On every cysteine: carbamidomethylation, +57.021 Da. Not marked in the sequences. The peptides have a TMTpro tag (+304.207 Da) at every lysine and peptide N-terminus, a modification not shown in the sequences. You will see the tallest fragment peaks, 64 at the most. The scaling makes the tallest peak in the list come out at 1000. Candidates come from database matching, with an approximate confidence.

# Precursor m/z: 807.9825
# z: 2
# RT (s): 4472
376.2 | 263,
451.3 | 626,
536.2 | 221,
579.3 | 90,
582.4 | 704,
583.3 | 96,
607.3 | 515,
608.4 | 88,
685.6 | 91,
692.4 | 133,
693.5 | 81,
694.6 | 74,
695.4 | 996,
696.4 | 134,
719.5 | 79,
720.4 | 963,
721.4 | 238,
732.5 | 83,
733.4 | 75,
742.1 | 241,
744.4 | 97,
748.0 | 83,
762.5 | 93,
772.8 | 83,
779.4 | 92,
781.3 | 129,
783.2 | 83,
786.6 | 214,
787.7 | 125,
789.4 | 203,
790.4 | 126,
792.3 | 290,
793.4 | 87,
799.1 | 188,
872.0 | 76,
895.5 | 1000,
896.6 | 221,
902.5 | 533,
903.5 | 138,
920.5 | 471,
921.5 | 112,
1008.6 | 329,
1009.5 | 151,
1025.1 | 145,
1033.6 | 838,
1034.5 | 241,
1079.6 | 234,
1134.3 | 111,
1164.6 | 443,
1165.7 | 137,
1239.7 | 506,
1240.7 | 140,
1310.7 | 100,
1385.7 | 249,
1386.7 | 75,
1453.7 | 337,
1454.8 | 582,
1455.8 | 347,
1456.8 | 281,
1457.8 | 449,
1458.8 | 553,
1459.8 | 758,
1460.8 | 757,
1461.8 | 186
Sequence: ACAISILMK, almost certain, 99%
Modifications: only the fixed ones | Chemical formula: C59[13C]14H129N13[15N]4O18S2 | Calculated mass: 1613.9494 Da | Mass error: +0.6 ppm | Intensity explained: 61% | Cleavages seen: 7 of 8 | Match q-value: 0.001 | Protein's organism: Homo sapiens | Observed mass: 1613.950 Da | Stretches of unproven order: S5-I6
Annotated peaks: 895.5 y5, 695.4 y3, 720.4 b4, 1033.6 b7, 582.4 y2, 451.3 y1, 902.5 b6-H2O, 607.3 b3, 1239.7 y8, 920.5 b6, 1164.6 b8, 1008.6 y6, 376.2 b1, 1034.5 b7 13C, 721.4 b4 13C, 1079.6 y7, 536.2 b2, 896.6 y5 13C, 789.4 b5-H2O, 799.1 precursor-H2O++, 1009.5 y6 13C, 1240.7 y8 13C, 903.5 b6-H2O 13C, 1165.7 b8 13C, 696.4 y3 13C, 692.4 a4, 790.4 b5-H2O 13C, 921.5 b6 13C, 583.3 y2 13C, 779.4 a5, 579.3 a3, 608.4 b3 13C

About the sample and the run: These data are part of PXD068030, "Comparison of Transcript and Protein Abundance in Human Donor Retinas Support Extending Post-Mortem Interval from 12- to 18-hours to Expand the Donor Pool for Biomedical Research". The sample material stems from Homo sapiens. The sample: material: retina (macular punch inferior to fovea); mixed in multiplex: post-mortem interval 12 h and 18 h, 7 donors; fraction: high pH fraction 35% acetonitrile. Proteolysis: trypsin. Fragmentation: CID; instrument: Orbitrap Eclipse. The fragment scans are low resolution (about ±0.5 m/z).